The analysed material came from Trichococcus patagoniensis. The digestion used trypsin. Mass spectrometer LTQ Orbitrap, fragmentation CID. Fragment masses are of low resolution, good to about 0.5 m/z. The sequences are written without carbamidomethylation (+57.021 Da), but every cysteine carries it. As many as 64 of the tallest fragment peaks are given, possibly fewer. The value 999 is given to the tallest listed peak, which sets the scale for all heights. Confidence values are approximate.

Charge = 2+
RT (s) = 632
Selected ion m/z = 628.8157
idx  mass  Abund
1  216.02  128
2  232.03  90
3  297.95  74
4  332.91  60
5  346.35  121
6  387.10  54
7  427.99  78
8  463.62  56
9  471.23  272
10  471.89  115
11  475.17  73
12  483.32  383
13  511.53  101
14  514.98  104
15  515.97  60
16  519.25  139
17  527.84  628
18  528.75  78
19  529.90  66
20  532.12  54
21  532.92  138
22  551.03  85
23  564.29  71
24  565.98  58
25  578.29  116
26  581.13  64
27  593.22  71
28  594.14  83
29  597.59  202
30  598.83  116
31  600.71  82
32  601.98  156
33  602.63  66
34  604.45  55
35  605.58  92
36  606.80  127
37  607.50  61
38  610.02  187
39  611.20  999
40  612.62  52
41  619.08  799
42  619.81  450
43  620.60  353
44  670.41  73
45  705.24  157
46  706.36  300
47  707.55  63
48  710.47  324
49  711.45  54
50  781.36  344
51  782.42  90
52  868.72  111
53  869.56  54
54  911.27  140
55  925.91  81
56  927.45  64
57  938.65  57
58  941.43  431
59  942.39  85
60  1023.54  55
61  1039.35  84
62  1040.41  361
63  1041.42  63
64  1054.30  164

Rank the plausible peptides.
1. TTICAVQHNGR | near certain

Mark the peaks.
{"y2": 232.03, "y3": 346.35, "y8 2+": 471.23, "y4": 483.32, "y9 2+": 527.84, "y10 2+": 578.29, "y5-H2O": 593.22, "y5": 611.20, "p-H2O 2+": 619.81, "y6": 710.47, "y6 M+1": 711.45, "y7": 781.36, "y7 M+1": 782.42, "b8": 911.27, "y8": 941.43, "y8 M+1": 942.39, "y9": 1054.30}

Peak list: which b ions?
b8.

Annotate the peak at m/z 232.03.
m/z 232.03 = y2; the last 2 residues (GR), charge 1+.

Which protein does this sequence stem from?
ATP-dependent protease subunit HslV (hslV, A0A2T5IKX3), residues 2 to 12.

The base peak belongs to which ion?
Peak at m/z 611.20, assigned y5: the last 5 residues (QHNGR), charge 1+.